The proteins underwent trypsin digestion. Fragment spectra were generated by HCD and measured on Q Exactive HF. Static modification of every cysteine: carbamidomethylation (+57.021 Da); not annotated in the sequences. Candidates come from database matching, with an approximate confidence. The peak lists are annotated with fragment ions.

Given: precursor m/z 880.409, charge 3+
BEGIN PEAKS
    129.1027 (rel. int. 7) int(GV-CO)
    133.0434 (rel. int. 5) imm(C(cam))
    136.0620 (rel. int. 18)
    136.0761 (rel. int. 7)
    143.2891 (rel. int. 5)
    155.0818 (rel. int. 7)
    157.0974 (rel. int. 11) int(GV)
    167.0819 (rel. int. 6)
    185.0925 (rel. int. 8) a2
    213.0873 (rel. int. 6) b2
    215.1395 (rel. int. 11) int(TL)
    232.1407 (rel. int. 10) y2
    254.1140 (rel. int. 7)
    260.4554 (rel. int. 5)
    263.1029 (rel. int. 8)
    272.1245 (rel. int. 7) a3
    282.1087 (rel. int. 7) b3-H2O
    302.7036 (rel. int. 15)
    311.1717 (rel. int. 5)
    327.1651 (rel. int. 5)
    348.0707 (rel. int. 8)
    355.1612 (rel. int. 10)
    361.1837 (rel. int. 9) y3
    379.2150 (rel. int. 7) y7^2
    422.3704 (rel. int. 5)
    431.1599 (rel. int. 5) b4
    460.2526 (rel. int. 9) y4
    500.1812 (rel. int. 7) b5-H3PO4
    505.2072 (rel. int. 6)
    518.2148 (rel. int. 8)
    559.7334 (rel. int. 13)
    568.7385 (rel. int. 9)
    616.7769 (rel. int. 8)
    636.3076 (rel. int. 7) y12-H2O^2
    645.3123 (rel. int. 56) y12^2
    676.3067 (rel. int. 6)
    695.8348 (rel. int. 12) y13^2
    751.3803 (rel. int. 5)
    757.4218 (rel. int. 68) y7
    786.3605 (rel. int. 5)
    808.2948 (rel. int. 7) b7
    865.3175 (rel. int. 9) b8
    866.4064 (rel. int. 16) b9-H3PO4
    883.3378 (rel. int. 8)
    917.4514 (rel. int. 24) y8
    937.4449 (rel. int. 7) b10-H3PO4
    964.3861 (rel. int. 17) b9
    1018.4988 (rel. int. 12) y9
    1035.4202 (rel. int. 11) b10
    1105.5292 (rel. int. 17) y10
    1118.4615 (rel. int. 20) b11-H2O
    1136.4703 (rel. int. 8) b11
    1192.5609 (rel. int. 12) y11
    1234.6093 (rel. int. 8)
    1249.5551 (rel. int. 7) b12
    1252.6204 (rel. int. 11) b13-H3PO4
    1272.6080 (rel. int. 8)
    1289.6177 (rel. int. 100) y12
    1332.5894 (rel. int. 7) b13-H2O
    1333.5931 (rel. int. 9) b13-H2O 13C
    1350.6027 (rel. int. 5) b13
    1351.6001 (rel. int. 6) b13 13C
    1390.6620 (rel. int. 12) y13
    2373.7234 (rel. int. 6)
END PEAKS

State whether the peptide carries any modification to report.
Yes, as follows: phosphorylation on S5.

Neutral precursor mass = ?
The m/z less the proton mass (1.00728), all multiplied by 3, is 2638.205 Da.

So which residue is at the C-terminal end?
Arginine (R)

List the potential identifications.
1) DPSMS(ph)PLGVATLTPSSTCPSLVEGR (95%)

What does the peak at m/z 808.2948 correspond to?
The signal at m/z 808.2948 corresponds to b7, namely the first 7 residues (DPSMSPL), charge 1+.

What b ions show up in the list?
b2, b4, b7, b8, b9, b10, b11, b12 and b13.

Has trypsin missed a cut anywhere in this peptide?
None were missed.